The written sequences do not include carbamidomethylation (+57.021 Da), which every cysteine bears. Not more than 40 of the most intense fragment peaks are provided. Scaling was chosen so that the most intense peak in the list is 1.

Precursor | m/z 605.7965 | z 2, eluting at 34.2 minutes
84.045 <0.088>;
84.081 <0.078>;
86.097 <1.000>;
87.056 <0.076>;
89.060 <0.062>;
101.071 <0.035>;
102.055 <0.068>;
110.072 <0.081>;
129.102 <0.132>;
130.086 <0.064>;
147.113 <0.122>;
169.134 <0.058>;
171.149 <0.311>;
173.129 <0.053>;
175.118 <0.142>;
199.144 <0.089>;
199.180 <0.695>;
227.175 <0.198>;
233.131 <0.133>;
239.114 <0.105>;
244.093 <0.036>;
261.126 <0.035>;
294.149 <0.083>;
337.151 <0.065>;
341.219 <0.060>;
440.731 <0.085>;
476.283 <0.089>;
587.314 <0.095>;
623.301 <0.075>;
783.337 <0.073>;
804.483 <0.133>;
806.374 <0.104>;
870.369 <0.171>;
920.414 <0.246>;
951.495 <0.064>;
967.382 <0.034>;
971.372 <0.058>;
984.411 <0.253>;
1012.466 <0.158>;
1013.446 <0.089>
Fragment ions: 86.10 imm(L/I), 199.18 a2, 984.41 y8, 920.41 y8-CH4SO, 227.18 b2, 870.37 y7, 233.13 int LM(+15.99)-CO, 129.10 y1-H2O, 147.11 y1, 806.37 y7-CH4SO, 294.15 y2, 84.08 imm(K-NH3), 87.06 imm(N), 623.30 y5, 783.34 y6, 130.09 y1-NH3, 341.22 b3, 261.13 int LM(+15.99), 967.38 y8-NH3
Candidate: ILNSCTDLM(+15.99)K, probability 0.99
Mods: oxidation on M9 | Molecular formula: C49H87N13O18S2 | Theoretical neutral mass: 1209.5733 Da | Mass error: +4.2 ppm | Cleavages seen: 6 of 9 | Protein match: Huntingtin-interacting protein 1-related protein (Hip1r, Q9JKY5)

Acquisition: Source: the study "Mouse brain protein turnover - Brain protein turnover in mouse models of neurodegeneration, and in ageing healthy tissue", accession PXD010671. The sample under study is from Mus musculus. Conditions of this sample: medium: heavy lysine (13C6-lysine) diet. Enzymatic digestion was performed using trypsin. Instrument used: Q Exactive. Fragmentation used: HCD.